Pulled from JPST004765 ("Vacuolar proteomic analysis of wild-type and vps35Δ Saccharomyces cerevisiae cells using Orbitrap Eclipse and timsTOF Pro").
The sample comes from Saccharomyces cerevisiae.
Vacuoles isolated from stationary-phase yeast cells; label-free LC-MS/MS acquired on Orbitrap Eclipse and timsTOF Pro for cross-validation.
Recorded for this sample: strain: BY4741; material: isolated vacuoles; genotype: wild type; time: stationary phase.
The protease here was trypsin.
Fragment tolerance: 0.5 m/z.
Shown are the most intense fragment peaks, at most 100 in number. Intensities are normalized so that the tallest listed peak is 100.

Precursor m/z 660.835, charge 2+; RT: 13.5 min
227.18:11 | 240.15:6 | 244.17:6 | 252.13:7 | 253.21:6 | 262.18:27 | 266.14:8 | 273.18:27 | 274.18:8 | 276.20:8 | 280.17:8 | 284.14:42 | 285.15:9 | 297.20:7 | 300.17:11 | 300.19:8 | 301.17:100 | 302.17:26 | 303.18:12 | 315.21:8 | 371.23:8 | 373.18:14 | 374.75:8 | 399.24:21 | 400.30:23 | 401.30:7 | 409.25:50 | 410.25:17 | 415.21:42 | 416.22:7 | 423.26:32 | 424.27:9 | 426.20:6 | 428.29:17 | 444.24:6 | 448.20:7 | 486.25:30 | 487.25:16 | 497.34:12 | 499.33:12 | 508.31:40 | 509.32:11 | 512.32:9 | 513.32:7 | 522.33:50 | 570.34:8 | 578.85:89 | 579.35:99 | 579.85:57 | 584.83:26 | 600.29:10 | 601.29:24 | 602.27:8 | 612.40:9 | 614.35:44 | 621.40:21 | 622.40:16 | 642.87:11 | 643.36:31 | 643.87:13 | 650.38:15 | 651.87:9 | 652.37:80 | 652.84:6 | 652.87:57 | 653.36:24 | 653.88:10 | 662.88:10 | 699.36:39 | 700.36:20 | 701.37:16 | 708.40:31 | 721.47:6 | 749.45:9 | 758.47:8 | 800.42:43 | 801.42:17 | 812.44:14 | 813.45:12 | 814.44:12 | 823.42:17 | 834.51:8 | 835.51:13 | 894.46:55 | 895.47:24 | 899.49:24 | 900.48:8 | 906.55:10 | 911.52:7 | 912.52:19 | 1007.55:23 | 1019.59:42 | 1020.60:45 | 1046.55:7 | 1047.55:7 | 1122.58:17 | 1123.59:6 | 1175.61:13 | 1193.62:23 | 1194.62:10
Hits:
  YHNAN(+0.98)VIVFDK [60%]
Observed mass: 1319.655 Da
Fragment ions:
262.18 → y2
409.25 → y3
508.31 → y4
621.40 → y5
835.51 → y7
906.55 → y8
1020.60 → y9
579.35 → y10++
301.17 → b2
415.21 → b3
486.25 → b4
601.29 → b5
912.52 → b8
244.17 → y2-H2O
570.34 → y10-H2O++
894.46 → b8-H2O
273.18 → a2
651.87 → prec-H2O++
410.25 → y3 iso1
416.22 → b3 iso1
509.32 → y4 iso1
602.27 → b5 iso1